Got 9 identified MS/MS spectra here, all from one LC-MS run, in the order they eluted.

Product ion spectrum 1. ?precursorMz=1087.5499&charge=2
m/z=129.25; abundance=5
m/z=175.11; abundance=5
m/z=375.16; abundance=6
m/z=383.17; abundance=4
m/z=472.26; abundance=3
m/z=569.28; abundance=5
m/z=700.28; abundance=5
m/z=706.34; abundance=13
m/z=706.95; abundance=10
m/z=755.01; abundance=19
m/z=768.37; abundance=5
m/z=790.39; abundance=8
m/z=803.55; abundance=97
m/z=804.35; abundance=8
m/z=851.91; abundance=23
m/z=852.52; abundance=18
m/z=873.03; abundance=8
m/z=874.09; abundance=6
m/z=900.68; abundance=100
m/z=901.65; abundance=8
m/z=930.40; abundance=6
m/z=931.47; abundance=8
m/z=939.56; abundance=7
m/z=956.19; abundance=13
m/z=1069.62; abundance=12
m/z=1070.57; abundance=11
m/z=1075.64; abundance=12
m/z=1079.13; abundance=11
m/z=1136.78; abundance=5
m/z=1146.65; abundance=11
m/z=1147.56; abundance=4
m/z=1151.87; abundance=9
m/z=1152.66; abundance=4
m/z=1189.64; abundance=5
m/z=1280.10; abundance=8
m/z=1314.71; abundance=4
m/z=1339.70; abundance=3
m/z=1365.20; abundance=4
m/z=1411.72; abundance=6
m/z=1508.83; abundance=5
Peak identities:
175.11 y1 +R
790.39 y7
1146.65 y11
1314.71 y13 +PA
1411.72 y14 +P
706.34 y14++
1508.83 y15 +P
755.01 y15++
803.55 y16++ +P
851.91 y17++ +P
900.68 y18++ +P
375.16 b3 +VFQ
472.26 b4 +P
569.28 b5 +P
939.56 b9-H2O
1147.56 y11 iso1
Rank 1: VFQPPPPPPAPSGDGATEKER
Probability: 90%
Alternative assignments: n/a
Formula: C97H148N26O31 | Bond coverage: 9 of 20

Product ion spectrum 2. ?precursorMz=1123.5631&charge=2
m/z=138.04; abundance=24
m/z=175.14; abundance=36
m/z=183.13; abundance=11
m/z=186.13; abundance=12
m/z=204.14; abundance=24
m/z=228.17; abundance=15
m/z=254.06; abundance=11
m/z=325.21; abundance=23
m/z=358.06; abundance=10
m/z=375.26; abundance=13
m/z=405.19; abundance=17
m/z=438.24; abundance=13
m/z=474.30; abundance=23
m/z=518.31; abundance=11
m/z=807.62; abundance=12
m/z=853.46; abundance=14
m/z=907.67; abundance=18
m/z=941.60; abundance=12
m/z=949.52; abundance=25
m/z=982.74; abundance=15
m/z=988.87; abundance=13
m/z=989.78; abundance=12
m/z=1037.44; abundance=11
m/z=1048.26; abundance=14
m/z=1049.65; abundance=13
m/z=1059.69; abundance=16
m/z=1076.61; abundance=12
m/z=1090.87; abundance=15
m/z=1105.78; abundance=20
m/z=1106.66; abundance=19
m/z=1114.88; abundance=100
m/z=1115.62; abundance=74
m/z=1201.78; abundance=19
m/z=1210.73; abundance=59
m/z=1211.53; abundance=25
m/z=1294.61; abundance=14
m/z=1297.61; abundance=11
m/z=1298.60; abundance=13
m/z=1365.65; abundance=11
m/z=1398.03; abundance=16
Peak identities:
175.14 y1 +R
375.26 y3 +AE
474.30 y4 +V
949.52 y8
228.17 b2 +VQ
941.60 b8
1297.61 b11 +NLE
358.06 y3-NH3
438.24 b4-NH3
1037.44 b9-H2O
1114.88 prec-H2O++
Rank 1: VQVQSNRENLEQAFEVAER
Probability: 90%
Alternative assignments: n/a
Formula: C94H152N30O34 | Bond coverage: 6 of 18

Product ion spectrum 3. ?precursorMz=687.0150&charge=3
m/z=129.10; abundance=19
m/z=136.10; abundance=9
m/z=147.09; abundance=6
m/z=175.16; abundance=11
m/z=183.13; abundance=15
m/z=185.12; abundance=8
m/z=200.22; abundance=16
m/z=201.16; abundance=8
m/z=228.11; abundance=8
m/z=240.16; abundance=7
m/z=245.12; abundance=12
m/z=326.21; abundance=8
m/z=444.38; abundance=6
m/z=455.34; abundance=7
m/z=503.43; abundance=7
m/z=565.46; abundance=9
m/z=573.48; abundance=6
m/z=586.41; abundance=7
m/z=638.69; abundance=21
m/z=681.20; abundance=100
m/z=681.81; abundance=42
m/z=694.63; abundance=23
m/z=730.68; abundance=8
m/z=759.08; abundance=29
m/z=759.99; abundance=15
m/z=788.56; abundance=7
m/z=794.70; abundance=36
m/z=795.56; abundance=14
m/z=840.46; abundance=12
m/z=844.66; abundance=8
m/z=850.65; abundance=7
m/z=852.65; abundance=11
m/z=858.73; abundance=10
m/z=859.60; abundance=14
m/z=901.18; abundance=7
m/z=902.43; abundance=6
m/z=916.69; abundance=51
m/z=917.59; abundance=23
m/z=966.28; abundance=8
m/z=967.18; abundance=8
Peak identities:
147.09 y1 +K
503.43 y4 +SLR
565.46 y9++
694.63 y11++ +EE
759.08 y12++ +E
794.70 y13++ +A
858.73 y14++ +E
916.69 y15++ +D
966.28 y16++ +V
228.11 b2 +QV
129.10 y1-H2O
326.21 b3-NH3
200.22 a2
681.20 prec-H2O+++
Rank 1: QVDEAEEEIERLDSLRK
Probability: 99%
Alternative assignments: n/a
Formula: C85H143N25O34 | Bond coverage: 9 of 16

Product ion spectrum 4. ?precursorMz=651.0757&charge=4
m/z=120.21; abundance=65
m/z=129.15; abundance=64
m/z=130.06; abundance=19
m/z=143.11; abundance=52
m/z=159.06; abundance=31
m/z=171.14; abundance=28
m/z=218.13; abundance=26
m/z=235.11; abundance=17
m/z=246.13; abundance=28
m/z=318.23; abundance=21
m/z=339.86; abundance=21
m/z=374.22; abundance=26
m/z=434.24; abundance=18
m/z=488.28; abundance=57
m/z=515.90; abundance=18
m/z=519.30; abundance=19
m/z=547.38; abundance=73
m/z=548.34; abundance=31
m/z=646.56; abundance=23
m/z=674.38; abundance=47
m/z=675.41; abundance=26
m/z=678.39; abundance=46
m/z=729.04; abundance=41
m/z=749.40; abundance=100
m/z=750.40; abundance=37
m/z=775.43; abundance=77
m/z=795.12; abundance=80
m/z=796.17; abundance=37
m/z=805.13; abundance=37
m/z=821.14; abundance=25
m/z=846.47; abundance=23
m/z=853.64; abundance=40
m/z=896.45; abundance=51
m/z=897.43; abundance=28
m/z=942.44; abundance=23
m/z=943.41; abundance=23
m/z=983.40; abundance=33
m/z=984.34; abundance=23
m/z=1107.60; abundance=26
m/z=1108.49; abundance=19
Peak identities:
246.13 y2 +AR
374.22 y3 +Q
488.28 y4 +N
674.38 y5 +W
775.43 y6 +T
846.47 y7 +A
1107.60 y9 +NF
853.64 y15++
434.24 b3 +RYN
547.38 b4 +I
678.39 b5 +M
339.86 b5++
749.40 b6 +A
896.45 b7 +F
805.13 b14++
129.15 a1
519.30 a4
646.56 prec-H2O++++
120.21 Imm-F
159.06 Imm-W
548.34 b4 iso1
675.41 y5 iso1
750.40 b6 iso1
897.43 b7 iso1
1108.49 y9 iso1
Rank 1: RYNIMAFNAADKVNFATWNQAR
Probability: 99%
Alternative assignments: n/a
Formula: C116H173N35O32S | Bond coverage: 13 of 21

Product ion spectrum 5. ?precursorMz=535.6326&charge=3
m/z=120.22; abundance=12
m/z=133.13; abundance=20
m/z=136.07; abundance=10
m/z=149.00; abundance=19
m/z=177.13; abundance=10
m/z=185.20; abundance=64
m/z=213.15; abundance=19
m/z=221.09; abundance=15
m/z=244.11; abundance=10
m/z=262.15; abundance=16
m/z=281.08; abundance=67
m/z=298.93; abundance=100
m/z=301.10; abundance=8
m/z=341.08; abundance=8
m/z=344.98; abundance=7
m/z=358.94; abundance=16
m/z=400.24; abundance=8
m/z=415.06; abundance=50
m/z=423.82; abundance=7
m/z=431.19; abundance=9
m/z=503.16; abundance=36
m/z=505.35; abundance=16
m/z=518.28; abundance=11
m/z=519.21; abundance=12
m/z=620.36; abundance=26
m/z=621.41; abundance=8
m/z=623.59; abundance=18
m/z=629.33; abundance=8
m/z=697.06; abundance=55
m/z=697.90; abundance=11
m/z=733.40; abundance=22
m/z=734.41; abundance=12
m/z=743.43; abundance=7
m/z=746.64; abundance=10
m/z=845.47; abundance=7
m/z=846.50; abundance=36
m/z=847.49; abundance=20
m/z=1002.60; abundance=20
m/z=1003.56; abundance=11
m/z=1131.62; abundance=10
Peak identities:
505.35 y4
620.36 y5 +D
733.40 y6 +I
846.50 y7 +L
423.82 y7++
1002.60 y9 +GV
1131.62 y10 +E
623.59 y11++ +N
697.06 y12++ +F
746.64 y13++ +V
213.15 b2 +LV
185.20 a2
120.22 Imm-F
621.41 y5 iso1
734.41 y6 iso1
847.49 y7 iso1
1003.56 y9 iso1
Rank 1: LVFNEGVLIDAMRK
Probability: 99%
Alternative assignments: n/a
Formula: C72H121N19O20S | Bond coverage: 9 of 13

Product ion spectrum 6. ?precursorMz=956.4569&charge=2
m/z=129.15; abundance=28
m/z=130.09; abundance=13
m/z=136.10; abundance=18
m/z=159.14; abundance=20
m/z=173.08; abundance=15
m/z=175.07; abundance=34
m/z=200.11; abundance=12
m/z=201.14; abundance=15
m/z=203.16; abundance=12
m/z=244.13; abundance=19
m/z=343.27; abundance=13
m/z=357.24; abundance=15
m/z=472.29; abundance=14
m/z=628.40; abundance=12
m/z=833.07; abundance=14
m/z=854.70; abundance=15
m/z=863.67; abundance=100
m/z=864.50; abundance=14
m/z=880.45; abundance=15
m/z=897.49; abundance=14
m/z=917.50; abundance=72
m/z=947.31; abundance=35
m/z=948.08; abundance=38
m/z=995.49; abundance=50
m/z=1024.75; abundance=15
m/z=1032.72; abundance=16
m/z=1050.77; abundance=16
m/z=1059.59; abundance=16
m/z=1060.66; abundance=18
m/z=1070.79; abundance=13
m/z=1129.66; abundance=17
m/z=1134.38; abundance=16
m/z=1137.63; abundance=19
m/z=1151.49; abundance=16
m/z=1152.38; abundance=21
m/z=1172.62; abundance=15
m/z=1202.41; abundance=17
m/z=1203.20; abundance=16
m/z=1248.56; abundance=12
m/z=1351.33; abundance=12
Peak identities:
175.07 y1 +R
917.50 y8
1032.72 y9 +D
1248.56 y11 +CI
863.67 y15++
343.27 b3 +ADR
880.45 b8
995.49 b9 +D
854.70 y15-H2O++
159.14 a2
472.29 b4-H2O or y4
947.31 prec-H2O++
Rank 1: ADRFSSCIDMGQELLAR
Probability: 90%
Alternative assignments: n/a
Formula: C79H130N24O27S2 | Bond coverage: 6 of 16

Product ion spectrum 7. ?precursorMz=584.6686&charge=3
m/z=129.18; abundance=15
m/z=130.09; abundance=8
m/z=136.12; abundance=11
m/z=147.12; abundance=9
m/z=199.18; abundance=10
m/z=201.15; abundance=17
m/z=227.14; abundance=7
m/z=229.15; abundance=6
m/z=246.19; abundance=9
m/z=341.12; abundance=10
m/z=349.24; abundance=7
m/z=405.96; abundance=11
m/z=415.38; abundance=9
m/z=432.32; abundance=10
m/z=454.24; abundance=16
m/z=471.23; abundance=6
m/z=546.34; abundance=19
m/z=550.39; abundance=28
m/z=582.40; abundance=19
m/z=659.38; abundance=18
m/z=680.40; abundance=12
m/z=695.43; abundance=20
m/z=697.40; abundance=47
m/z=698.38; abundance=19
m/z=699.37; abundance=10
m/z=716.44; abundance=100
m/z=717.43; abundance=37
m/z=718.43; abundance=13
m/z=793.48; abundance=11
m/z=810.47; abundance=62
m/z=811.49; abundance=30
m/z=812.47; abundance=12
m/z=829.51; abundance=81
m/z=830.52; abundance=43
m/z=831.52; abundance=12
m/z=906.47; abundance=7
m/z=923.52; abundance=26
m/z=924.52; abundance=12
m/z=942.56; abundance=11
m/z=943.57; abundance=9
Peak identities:
147.12 y1 +K
246.19 y2 +V
432.32 y4 +GE
546.34 y5 +N
659.38 y6 +L
716.44 y7 +G
829.51 y8 +L
415.38 y8++
942.56 y9 +L
229.15 b2 +DI
454.24 b4 +KP
697.40 b6 +EN
349.24 b6++
810.47 b7 +L
405.96 b7++
923.52 b8 +L
129.18 y1-H2O
793.48 b7-NH3
906.47 b8-NH3
201.15 a2
680.40 b6-NH3 or b13-H2O++
717.43 y7 iso1
811.49 b7 iso1
830.52 y8 iso1
924.52 b8 iso1
Rank 1: DIKPENLLLGLNGEVK
Probability: 99%
Alternative assignments: n/a
Formula: C78H134N20O25 | Bond coverage: 11 of 15

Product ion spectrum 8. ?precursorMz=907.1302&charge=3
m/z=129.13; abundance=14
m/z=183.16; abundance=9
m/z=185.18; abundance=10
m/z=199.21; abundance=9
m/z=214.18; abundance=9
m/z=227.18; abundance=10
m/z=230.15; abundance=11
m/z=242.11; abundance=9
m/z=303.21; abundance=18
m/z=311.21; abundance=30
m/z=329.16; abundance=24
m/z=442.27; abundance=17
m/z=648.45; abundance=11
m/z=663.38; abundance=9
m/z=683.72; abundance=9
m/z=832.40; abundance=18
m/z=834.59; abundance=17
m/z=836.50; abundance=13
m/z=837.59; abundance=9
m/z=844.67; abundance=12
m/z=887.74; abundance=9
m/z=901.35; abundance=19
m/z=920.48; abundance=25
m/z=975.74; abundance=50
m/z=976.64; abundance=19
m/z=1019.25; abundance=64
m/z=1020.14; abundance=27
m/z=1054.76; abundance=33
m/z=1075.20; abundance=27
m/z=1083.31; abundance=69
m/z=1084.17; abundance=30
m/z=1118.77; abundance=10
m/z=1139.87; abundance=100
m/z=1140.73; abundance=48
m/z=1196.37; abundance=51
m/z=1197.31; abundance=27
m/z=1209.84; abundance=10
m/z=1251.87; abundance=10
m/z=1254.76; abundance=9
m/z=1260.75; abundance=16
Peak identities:
663.38 y5
975.74 y16++
1019.25 y17++ +S
1083.31 y18++ +Q
1139.87 y19++ +L
1196.37 y20++ +I
329.16 b3 +VTQ
442.27 b4 +I
129.13 y1-H2O
183.16 b2-H2O
311.21 b3-H2O
920.48 b9-H2O
901.35 prec-H2O+++
Rank 1: VTQILQSPAFREDLECLIQEQMK
Probability: 90%
Alternative assignments: n/a
Formula: C118H195N31O38S2 | Bond coverage: 6 of 22

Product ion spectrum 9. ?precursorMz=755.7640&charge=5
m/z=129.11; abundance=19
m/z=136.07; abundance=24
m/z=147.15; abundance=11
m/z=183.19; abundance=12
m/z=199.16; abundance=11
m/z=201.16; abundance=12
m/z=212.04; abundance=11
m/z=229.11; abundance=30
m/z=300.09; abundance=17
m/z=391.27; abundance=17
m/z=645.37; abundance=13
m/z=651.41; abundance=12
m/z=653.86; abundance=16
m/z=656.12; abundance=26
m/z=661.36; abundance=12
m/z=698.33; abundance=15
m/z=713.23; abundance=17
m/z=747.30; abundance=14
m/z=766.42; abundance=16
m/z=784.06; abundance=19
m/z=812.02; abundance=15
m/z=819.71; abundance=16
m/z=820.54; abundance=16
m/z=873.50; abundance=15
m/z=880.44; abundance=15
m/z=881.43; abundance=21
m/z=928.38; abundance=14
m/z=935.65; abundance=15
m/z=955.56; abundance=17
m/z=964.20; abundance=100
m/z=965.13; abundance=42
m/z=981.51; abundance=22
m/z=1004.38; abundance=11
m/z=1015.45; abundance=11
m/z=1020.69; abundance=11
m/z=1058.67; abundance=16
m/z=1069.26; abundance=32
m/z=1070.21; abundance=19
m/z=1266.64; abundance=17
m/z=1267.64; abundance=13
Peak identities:
147.15 y1 +K
391.27 y3 +ML
651.41 y5 +FI
766.42 y6 +D
880.44 y7 +N
981.51 y8 +T
1266.64 y11 +GEV
784.06 y13++ +HY
935.65 y16++ +GFV
964.20 y17++ +G
1020.69 y18++ +L
1069.26 y19++ +P
713.23 y19+++
229.11 b2 +NN
300.09 b3 +A
881.43 b8
129.11 y1-H2O
212.04 b2-NH3
201.16 a2
136.07 Imm-Y
1267.64 y11 iso1
Rank 1: NNASTDYDLSDKSINPLGGFVHYGEVTNDFIMLK
Probability: 90%
Alternative assignments: n/a
Formula: C167H252N42O56S | Bond coverage: 15 of 33

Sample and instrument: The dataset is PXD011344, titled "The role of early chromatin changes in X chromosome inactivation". The biological source of the sample is Mus musculus. Sample conditions: strain: TX1072 female embryonic stem cell line or derived clone; material: embryonic stem cell nuclear extract; extract: anti-FLAG immunoprecipitation, on-bead digest. Enzyme: trypsin. Acquisition details: instrument Orbitrap Fusion, fragmentation HCD. Fragment masses are of low resolution, good to about 0.5 m/z.